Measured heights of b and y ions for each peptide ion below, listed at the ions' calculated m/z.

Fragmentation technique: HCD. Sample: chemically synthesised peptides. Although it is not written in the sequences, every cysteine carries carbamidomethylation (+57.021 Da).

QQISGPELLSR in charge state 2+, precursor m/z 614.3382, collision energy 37
175.119 17 y1
257.124 16 b2
262.151 12 y2
357.711 10 y6 2+
370.208 3 b3
375.235 12 y3
386.222 1 y7 2+
488.319 22 y4
617.362 7 y5
714.414 29 y6
771.436 47 y7
858.468 100 y8
971.552 54 y9
1099.611 2 y10

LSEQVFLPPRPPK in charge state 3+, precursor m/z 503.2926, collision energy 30
147.113 2 y1
201.123 8 b2
341.218 3 y3
346.216 41 y6 2+
402.758 3 y7 2+
458.225 4 b4
476.292 2 y8 2+
497.319 2 y4
525.827 3 y9 2+
557.293 8 b5
589.856 2 y10 2+
594.372 23 y5
654.377 4 y11 2+
691.425 100 y6
697.893 9 y12 2+
704.361 7 b6
804.509 14 y7
951.577 15 y8
1050.646 4 y9

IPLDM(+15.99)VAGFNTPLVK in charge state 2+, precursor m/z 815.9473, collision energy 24
147.113 7 y1
211.144 14 b2
439.255 7 b4
456.318 21 y4
685.359 14 b6
756.396 14 b7
759.405 100 y14 2+
875.499 21 y8
946.536 29 y9
1045.604 7 y10
1175.577 7 b11
1307.666 7 y12

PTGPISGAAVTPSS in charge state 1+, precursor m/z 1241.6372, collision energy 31
256.129 13 b3
290.135 30 y3
353.182 11 b4
391.182 24 y4
466.266 93 b5
553.298 50 b6
610.320 18 b7
681.357 51 b8
752.394 100 b9
851.462 97 b10
952.510 72 b11

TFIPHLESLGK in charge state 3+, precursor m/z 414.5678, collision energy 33
147.113 12 y1
204.134 23 y2
249.123 19 b2
317.218 6 y3
392.222 89 y7 2+
404.250 13 y4
440.748 100 y8 2+
497.290 5 y9 2+
533.293 15 y5
646.377 35 y6
783.436 17 y7
880.489 17 y8

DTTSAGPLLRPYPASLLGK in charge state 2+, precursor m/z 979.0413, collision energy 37
147.113 33 y1
204.134 100 y2
217.082 23 b2
317.218 44 y3
318.130 4 b3
405.162 3 b4
430.302 10 y4
476.199 4 b5
517.334 6 y5
685.424 15 y7
712.935 3 y13 2+
741.446 6 y14 2+
945.540 7 y9
1012.542 13 b10
1101.641 7 y10
1214.726 4 y11
1272.658 16 b12
1424.862 18 y13
1440.748 6 b14
1481.884 24 y14
1527.780 14 b15
1552.921 10 y15
1639.953 7 y16

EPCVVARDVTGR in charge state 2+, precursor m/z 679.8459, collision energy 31
175.119 6 y1
232.140 1 y2
333.188 1 y3
432.257 16 y4
486.783 1 y9 2+
547.283 4 y5
566.798 3 y10 2+
615.325 100 y11 2+
656.307 6 b6
774.422 1 y7
812.408 2 b7
927.435 10 b8
1184.573 3 b11

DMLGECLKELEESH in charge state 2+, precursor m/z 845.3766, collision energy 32
156.077 100 y1
243.109 24 y2
247.075 27 b2
360.159 7 b3
372.151 5 y3
417.180 5 b4
501.194 6 y4
572.769 5 y9 2+
614.278 8 y5
665.801 9 y11 2+
722.343 12 y12 2+
743.321 7 y6
787.863 4 y13 2+
871.416 12 y7

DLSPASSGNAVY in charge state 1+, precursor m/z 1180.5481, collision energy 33
182.081 7 y1
229.118 44 b2
281.150 17 y2
316.150 66 b3
413.203 27 b4
466.230 27 y4
484.240 51 b5
571.272 37 b6
658.304 22 b7
697.315 27 y7
715.326 15 b8
768.352 7 y8
829.369 22 b9
865.405 100 y9
900.406 83 b10
952.437 10 y10
999.474 17 b11